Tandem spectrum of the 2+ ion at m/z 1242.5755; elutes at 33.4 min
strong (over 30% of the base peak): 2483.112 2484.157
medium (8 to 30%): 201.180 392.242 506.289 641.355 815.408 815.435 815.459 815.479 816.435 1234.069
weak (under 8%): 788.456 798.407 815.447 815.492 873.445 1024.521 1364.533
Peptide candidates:
  [iTRAQ8plex]-SGGYFGYGSENMDGLNELNR, probability 90%
Modifications: an iTRAQ 8-plex tag on the N-terminus | Error: +1.4 ppm
Peak annotations: 815.44: y7 | 392.24: b1 | 506.29: b3 | 816.44: b5 | 873.45: b6 | 798.41: b5-H2O | 1234.07: precursor-NH3²⁺ | 2484.16: precursor

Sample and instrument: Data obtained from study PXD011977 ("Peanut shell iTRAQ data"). The sample was taken from Arachis hypogaea. Recorded for this sample: run type: fraction series; material: shell; extract: high-pH reversed-phase peptide fraction; itraq channels: mixed treatment conditions. Protein digestion was performed with trypsin. MS instrument: TripleTOF 5600.